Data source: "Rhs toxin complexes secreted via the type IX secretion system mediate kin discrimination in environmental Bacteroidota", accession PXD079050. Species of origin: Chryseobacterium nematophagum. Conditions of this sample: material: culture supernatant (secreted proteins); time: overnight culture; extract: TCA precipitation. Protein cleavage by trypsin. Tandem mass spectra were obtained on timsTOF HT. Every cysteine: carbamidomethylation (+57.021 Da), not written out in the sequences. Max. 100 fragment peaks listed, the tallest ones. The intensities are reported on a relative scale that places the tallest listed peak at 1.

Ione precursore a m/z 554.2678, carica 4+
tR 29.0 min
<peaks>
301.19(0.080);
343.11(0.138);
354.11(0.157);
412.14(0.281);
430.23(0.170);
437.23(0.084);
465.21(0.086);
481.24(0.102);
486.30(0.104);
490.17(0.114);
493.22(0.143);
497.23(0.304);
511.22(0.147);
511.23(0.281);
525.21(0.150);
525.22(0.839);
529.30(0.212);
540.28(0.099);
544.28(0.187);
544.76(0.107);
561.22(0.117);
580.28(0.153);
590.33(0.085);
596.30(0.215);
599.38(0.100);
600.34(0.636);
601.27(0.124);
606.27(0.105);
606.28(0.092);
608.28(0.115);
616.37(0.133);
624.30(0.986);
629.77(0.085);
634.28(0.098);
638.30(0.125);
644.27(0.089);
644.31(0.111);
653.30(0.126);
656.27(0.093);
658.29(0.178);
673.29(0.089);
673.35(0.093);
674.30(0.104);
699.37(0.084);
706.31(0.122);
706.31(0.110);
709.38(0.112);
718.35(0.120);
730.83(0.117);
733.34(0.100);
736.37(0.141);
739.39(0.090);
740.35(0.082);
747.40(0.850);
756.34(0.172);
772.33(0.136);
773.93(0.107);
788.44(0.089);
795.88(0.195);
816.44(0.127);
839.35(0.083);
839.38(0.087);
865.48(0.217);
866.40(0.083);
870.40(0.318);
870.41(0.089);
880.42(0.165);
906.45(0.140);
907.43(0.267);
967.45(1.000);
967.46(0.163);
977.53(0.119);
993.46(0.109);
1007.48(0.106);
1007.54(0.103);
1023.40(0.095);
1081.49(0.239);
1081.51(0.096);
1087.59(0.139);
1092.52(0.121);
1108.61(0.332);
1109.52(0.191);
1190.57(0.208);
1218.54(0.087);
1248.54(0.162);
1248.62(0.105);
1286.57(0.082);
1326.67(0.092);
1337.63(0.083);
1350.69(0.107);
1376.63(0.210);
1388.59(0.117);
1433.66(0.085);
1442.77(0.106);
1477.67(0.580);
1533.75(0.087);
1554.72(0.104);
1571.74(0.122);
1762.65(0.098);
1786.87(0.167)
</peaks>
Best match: CHGGIVLTASHNPPEYNGYK - 99%
Chemical formula: C97H144N28O30S
Calculated monoisotopic mass: 2213.0324 Da
Error: +4.4 ppm
Backbone bonds with an ion: 12 of 19
Peaks accounted for:
412.14 → b(4)
481.24 → y(4)
497.23 → a(5)
525.22 → b(5)
601.27 → y(10)-NH3++
606.28 → b(6)-H2O
624.30 → b(6)
644.31 → y(5)
653.30 → y(11)++
730.83 → y(13)-NH3++
795.88 → y(14)++
870.40 → y(7)
967.45 → y(8)
1081.49 → y(9)
1218.54 → y(10)
1376.63 → y(12)
1477.67 → y(13)